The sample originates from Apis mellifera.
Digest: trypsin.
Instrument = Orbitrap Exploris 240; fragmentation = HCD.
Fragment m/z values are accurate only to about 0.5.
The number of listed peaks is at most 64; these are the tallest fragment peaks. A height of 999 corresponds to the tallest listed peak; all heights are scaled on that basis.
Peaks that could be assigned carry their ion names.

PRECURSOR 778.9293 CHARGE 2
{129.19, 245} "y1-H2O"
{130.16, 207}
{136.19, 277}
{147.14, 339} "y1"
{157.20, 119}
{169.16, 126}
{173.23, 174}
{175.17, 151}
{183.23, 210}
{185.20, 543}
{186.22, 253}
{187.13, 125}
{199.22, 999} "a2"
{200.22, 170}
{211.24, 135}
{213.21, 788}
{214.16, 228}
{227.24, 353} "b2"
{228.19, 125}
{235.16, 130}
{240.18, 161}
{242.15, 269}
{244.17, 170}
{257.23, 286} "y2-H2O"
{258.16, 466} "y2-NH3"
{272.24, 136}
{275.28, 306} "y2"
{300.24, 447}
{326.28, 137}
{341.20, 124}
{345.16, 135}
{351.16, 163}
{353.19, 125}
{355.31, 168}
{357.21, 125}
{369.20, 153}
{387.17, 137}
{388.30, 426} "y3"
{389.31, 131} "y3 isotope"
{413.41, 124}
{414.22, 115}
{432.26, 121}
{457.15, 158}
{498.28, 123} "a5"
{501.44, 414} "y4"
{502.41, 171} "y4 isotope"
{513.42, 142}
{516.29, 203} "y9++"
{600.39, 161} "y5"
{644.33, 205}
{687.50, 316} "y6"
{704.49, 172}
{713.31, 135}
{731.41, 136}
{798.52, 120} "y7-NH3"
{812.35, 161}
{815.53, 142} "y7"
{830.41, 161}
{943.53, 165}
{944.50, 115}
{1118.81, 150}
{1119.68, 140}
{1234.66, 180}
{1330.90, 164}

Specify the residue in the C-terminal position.
Lysine (K)

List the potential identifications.
LLPDSSEQSVLLQK [very high]

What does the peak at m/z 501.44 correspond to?
The m/z 501.44 peak is y4, meaning the last 4 residues (LLQK), charge 1+.

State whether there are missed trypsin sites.
It has none.